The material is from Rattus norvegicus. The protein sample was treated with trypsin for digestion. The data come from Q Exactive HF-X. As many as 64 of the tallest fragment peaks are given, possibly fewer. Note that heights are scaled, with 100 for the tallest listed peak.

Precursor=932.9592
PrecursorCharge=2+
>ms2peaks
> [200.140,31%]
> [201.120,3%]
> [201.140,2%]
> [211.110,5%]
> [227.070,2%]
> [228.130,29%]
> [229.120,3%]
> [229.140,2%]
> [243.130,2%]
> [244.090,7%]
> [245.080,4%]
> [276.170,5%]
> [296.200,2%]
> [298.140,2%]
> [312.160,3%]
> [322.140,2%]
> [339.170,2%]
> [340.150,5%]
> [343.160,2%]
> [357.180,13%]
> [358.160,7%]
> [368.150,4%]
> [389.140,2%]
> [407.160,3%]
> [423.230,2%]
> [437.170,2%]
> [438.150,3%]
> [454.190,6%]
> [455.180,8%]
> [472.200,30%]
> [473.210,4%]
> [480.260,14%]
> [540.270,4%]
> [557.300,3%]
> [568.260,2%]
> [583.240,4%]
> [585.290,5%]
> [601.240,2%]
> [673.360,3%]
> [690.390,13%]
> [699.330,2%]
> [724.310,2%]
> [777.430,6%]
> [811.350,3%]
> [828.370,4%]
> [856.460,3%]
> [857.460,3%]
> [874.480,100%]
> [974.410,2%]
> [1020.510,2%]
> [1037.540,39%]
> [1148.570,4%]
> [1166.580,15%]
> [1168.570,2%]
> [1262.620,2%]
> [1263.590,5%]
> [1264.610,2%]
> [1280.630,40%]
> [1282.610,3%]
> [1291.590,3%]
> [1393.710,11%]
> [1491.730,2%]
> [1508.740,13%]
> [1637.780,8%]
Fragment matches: 276.170 -> y2, 423.230 -> y3, 480.260 -> y4, 690.390 -> y6, 777.430 -> y7, 874.480 -> y8, 1037.540 -> y9, 1166.580 -> y10, 1280.630 -> y11, 1393.710 -> y12, 1508.740 -> y13, 1637.780 -> y14, 228.130 -> b2, 357.180 -> b3, 472.200 -> b4, 585.290 -> b5, 699.330 -> b6, 828.370 -> b7, 673.360 -> y6-NH3, 856.460 -> y8-H2O, 857.460 -> y8-NH3, 1020.510 -> y9-NH3, 1148.570 -> y10-H2O, 1262.620 -> y11-H2O, 1263.590 -> y11-NH3, 1491.730 -> y13-NH3, 211.110 -> b2-NH3, 339.170 -> b3-H2O, 340.150 -> b3-NH3, 454.190 -> b4-H2O, 455.180 -> b4-NH3, 568.260 -> b5-NH3, 811.350 -> b7-NH3, 974.410 -> b8-NH3, 200.140 -> a2, 229.120 -> DI internal, 343.160 -> DIN internal, 358.160 -> LED internal
First choice: NLEDINEYPSPIGFTR (99%)
Modifications: none
Chemical formula: C83H125N21O28
Precursor mass error: +1.9 ppm
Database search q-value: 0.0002
Protein: Cytochrome P450 2A2 (Cyp2a2, P15149)
Organism: Rattus norvegicus